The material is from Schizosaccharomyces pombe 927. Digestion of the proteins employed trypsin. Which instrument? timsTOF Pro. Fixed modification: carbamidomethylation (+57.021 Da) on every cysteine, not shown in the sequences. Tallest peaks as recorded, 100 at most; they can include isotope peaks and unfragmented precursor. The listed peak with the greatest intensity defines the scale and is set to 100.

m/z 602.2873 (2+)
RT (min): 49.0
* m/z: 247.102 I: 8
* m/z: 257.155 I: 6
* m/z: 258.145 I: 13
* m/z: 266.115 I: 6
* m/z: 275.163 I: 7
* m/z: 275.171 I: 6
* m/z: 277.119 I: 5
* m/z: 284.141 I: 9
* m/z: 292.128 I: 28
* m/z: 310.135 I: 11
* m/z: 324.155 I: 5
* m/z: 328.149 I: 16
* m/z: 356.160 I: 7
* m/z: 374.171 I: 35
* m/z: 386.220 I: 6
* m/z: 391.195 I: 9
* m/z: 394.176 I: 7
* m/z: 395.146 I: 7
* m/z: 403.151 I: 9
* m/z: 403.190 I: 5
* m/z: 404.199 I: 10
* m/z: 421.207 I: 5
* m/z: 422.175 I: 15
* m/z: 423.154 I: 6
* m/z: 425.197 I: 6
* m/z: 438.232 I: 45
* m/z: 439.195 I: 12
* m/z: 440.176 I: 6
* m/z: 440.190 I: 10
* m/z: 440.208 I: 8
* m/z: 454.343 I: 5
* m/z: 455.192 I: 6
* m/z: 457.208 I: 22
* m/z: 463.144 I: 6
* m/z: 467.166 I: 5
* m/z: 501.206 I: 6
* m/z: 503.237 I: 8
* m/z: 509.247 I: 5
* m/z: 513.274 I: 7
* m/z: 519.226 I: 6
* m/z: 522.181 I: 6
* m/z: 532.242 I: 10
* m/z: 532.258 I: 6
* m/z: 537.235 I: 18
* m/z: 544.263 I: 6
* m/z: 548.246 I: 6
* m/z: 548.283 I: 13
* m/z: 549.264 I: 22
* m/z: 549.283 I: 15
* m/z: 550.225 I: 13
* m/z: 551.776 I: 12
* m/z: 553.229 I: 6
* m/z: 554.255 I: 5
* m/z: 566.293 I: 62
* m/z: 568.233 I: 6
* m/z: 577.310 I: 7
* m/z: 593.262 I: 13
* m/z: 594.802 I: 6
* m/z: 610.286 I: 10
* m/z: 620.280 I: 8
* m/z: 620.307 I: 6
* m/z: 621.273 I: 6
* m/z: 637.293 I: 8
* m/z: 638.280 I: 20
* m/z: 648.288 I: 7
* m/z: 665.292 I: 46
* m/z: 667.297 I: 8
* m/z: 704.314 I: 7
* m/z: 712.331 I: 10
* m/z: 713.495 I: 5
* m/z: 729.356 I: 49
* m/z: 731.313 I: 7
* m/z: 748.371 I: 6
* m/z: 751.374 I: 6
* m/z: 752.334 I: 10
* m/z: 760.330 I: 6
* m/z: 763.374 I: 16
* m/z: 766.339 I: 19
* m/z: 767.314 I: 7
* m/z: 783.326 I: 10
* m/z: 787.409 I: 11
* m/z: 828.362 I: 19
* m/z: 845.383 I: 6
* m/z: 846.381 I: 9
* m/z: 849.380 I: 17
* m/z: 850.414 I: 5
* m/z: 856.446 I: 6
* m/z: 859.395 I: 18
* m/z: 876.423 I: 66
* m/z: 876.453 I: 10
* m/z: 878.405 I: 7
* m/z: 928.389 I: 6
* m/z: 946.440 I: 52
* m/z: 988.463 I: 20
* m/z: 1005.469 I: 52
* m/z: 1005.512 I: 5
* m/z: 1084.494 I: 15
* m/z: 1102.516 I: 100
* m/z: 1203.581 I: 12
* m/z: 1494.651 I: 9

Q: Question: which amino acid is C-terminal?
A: K = lysine.

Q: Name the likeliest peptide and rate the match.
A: TPEFYQYQK
Reliability: confident

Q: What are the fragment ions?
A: 275.171 [y2 +QK], 438.232 [y3 +Y], 566.293 [y4 +Q], 729.356 [y5 +Y], 876.423 [y6 +F], 1005.469 [y7 +E], 503.237 [y7^2+], 1102.516 [y8 +P], 328.149 [b3 +TPE], 638.280 [b5 +FY], 766.339 [b6 +Q], 258.145 [y2-17], 421.207 [y3-17], 548.283 [y4-18], 549.264 [y4-17], 712.331 [y5-17], 859.395 [y6-17], 310.135 [b3-18], 457.208 [b4-18], 610.286 [a5], 277.119 [internal EF], 292.128 [internal YQ], 356.160 [internal PEF-18], 374.171 [internal PEF], 439.195 [internal FYQ], 455.192 [internal YQY], 537.235 [internal PEFY], 665.292 [internal PEFYQ]